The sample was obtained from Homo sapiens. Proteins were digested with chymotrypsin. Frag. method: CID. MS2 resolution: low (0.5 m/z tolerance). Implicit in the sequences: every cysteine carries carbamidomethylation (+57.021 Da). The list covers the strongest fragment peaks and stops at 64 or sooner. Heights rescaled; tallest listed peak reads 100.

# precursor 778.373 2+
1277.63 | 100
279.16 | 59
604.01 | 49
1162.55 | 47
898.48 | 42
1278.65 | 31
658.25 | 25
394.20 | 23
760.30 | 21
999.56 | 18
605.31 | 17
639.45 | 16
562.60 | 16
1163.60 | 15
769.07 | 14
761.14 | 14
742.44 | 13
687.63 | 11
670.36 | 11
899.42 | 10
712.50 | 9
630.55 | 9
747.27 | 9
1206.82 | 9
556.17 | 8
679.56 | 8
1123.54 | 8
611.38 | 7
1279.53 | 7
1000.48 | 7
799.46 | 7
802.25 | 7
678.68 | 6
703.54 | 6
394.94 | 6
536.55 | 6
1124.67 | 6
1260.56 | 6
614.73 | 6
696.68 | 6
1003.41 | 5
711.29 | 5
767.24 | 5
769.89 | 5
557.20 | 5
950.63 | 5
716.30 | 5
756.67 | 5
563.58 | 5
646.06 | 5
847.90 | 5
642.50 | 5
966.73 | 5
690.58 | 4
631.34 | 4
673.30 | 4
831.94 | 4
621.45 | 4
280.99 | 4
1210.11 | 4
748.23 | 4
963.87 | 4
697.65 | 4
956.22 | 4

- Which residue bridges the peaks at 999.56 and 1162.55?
  With a residue mass of 163.06, tyrosine (Y) matches the gap of 162.99.

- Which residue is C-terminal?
  Tyrosine (Y)

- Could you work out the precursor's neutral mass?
  Subtract 1.00728 from the m/z and multiply the result by 2: 1554.731 Da.

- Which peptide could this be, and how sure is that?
  GTGAIRNEVTYDPY
How sure: very strong

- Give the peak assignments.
  279.16 (y2 +PY) | 394.20 (y3 +D) | 557.20 (y4 +Y) | 658.25 (y5 +T) | 670.36 (b7) | 799.46 (b8 +E) | 898.48 (b9 +V) | 999.56 (b10 +T) | 1162.55 (b11 +Y) | 1277.63 (b12 +D) | 639.45 (b12++) | 1260.56 (b12-NH3) | 899.42 (b9 isotope) | 1163.60 (b11 isotope) | 1278.65 (b12 isotope)

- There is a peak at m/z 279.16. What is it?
  At m/z 279.16 the ion is y2, which denotes the last 2 residues (PY), charge 1+.

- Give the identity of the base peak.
  That peak, m/z 1277.63, is b12: the first 12 residues (GTGAIRNEVTYD), charge 1+.

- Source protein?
  IgGFc-binding protein (FCGBP, Q9Y6R7), residues 319 to 332.